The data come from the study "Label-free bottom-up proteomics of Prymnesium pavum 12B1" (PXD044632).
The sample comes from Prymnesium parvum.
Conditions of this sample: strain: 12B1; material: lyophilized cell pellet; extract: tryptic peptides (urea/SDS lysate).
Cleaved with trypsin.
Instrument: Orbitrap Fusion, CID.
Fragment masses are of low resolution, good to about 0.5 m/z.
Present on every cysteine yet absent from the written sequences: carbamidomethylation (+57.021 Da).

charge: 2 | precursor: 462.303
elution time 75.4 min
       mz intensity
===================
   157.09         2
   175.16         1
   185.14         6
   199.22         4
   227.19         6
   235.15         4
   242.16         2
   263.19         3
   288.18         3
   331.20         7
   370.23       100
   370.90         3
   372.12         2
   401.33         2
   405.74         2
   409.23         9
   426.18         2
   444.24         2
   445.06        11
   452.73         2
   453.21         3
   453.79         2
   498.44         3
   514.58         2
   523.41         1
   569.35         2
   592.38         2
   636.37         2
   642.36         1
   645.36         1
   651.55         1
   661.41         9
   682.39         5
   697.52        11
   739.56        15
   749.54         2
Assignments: 175.16 y1 +R | 288.18 y2 +L | 401.33 y3 +L | 739.56 y6 +PQL | 370.23 y6^2 | 185.14 b2 +LA | 636.37 b6 | 749.54 b7 +L | 453.21 precursor-H2O^2
ID: LAPQLLLR
Estimated confidence: 0.90
Chemical formula: C43H78N12O10
Calculated mass: 922.5964 Da
Share of listed intensity explained: 57%
Bond coverage: 4 of 7
Measured neutral mass: 922.591 Da
Order not shown by the fragments: L1-A2, P3-L5